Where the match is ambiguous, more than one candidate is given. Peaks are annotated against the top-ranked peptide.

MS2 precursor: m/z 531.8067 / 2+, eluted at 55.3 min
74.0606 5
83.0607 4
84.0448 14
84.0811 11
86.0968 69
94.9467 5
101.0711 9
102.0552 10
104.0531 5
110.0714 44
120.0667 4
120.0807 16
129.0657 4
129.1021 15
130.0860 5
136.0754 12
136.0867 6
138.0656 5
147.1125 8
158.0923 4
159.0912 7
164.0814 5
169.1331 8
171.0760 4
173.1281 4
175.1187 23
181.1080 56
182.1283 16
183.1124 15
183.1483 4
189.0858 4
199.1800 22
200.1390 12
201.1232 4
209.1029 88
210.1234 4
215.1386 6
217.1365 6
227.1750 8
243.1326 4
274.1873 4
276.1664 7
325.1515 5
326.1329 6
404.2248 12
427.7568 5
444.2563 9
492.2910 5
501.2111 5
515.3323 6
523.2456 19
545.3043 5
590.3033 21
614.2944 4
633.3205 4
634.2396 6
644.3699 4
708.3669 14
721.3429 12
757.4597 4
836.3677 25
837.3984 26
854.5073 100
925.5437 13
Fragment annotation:
84.0448  immonium E-H2O
86.0968  immonium L/I
101.0711  immonium Q
102.0552  immonium E
110.0714  immonium H
158.0923  y1-NH3
175.1187  y1
181.1080  a2
209.1029  b2
210.1234  b4++
215.1386  LE-CO internal
243.1326  LE internal
274.1873  y2
427.7568  y7++
515.3323  y4
644.3699  y5
757.4597  y6
854.5073  y7
925.5437  y8
Putative peptide: HAPLEQLVR
Certainty: very high, 99%
Competing matches: none in contention
Mods: none | Calculated monoisotopic mass: 1061.5982 Da | Precursor mass error: +0.6 ppm | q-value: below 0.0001 | Organism: Mus musculus | Precursor neutral mass: 1061.599 Da

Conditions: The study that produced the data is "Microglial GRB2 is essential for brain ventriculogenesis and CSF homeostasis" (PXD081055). The sample was sourced from Mus musculus. Sample conditions: material: whole brain; genotype: wild type (Grb2 fl/fl control). Proteins were digested with trypsin. These are HCD spectra acquired on Q Exactive Plus.